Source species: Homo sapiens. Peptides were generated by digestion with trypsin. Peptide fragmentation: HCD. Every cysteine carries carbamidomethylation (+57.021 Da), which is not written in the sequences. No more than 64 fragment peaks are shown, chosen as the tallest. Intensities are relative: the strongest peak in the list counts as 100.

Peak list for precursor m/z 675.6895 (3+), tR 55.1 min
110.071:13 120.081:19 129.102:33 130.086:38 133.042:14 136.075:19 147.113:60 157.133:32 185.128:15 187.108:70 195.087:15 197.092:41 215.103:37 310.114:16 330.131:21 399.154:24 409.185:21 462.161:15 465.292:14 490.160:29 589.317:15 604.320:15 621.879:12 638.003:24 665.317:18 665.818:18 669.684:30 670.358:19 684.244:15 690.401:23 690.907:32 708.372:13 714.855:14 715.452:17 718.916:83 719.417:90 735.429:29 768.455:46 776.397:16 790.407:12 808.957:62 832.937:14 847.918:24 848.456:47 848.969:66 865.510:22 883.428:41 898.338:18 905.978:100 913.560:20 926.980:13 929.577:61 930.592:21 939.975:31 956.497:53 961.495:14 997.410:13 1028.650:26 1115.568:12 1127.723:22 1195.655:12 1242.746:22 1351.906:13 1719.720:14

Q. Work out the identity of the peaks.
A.
905.978 y16^2+
719.417 y13^2+ M+1
718.916 y13^2+
187.108 a2
929.577 y8
147.113 y1
956.497 y17^2+
848.456 y15^2+
768.455 y14^2+
197.092 b2-H2O
883.428 b16^2+
130.086 y1-NH3
215.103 b2
129.102 y1-H2O
157.133 int(AI-CO)
690.907 y12^2+ M+1
939.975 b17^2+
669.684 precursor-H2O^3+
490.160 b4
1028.650 y9
638.003 y17^3+
847.918 b15^2+
690.401 y12^2+
1242.746 y11
1127.723 y10
409.185 int(VGHD)
330.131 b3
898.338 b8
715.452 y6
310.114 int(GHD)
195.087 int(GH)
604.320 y16^3+
185.128 int(AI)
133.042 Imm-C(cam)
465.292 y8^2+
997.410 b9
110.071 Imm-H
621.879 y11^2+
790.407 b14^2+

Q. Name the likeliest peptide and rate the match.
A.
1. (ac)-ATDCVGHDVVTLLRDAIK	99%